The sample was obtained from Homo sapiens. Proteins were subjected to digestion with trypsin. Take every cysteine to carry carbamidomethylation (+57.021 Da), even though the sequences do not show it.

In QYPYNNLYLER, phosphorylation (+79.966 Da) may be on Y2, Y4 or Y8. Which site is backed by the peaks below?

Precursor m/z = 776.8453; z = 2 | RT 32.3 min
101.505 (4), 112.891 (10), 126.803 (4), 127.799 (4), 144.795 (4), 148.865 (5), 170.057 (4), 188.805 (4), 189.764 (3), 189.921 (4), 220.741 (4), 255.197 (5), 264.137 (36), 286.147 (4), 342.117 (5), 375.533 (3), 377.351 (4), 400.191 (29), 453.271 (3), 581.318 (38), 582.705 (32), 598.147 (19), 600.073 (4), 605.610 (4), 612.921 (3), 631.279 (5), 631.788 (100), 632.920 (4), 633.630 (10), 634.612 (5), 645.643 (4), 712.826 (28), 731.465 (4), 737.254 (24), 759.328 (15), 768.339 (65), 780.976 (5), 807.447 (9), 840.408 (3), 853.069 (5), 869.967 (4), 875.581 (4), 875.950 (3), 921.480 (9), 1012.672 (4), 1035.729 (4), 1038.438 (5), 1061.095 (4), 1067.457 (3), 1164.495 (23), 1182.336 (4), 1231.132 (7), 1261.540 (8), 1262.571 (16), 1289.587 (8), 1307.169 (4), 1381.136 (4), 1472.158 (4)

Result: site Y4, QYPY[+79.9663]NNLYLER. A modification at Y4 accounts for y9^2+ at 631.279, y8 at 1164.495 and y9 at 1261.540, whereas one at Y2 does not. Judged by y6 at 807.447 and y7 at 921.480, the fit is to Y4 and not to Y8.

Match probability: 0.98
Annotation: a2 at 264.137 | y2-H2O at 286.147 | y9^2+ at 631.279 | y10^2+ at 712.826 | parent-NH3^2+ at 768.339 | y6 at 807.447 | y7 at 921.480 | y8 at 1164.495 | y9 at 1261.540